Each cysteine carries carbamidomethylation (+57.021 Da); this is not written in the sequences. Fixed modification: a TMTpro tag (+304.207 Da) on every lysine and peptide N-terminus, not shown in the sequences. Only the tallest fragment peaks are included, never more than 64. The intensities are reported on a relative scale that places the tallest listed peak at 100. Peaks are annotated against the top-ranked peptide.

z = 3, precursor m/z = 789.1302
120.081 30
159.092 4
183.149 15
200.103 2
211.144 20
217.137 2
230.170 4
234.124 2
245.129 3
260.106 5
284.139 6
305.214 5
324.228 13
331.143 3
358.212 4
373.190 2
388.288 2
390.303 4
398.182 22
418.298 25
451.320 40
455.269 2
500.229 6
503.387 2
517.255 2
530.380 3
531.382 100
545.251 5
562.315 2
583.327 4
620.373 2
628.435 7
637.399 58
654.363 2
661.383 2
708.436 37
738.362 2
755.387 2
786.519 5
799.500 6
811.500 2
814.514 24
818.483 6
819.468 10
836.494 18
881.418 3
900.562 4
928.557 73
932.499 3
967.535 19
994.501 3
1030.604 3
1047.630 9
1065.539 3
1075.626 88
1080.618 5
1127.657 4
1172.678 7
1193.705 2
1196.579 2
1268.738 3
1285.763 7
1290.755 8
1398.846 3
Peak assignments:
- 120.081: imm. F
- 159.092: imm. W
- 183.149: internal IP-CO
- 200.103: internal QA
- 211.144: internal IP
- 245.129: internal FP
- 260.106: internal MQ
- 284.139: internal PW
- 305.214: cleaved tag
- 324.228: internal PLL
- 331.143: internal MQA
- 358.212: internal FPL
- 373.190: internal LMQ
- 390.303: a1
- 398.182: internal PWN
- 418.298: b1
- 451.320: y1
- 455.269: internal PLLM
- 503.387: a2
- 531.382: b2
- 545.251: internal PWNF
- 583.327: internal PLLMQ
- 620.373: y2-NH3
- 628.435: b3
- 637.399: y2
- 654.363: internal PLLMQA
- 708.436: y3
- 755.387: internal PWNFPL
- 786.519: a4
- 814.514: b4
- 818.483: y4-H2O
- 819.468: y4-NH3
- 836.494: y4
- 900.562: a5
- 928.557: b5
- 967.535: y5
- 1047.630: a6
- 1075.626: b6
- 1080.618: y6
- 1172.678: b7
- 1193.705: y7
- 1268.738: b8-NH3
- 1285.763: b8
- 1290.755: y8
- 1398.846: b9
Plausible peptides: {"IIPWNFPLLMQAWK": "99%"}
Mods: only the fixed ones; Molecular formula: C104[13C]14H179N21[15N]4O23S; Intensity explained: 93%; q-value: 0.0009; Protein: Aldehyde dehydrogenase, mitochondrial (Aldh2, P11884); Species: Rattus norvegicus

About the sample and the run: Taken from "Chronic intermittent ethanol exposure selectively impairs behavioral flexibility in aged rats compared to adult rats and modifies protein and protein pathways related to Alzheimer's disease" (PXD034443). The specimen is from Rattus norvegicus. Conditions of this sample: material: hippocampus; time: young adult (8 weeks old at start); tmt mix: ethanol gavage and water gavage rats; fraction: 15. The digestion used trypsin. Spectra from Q Exactive HF.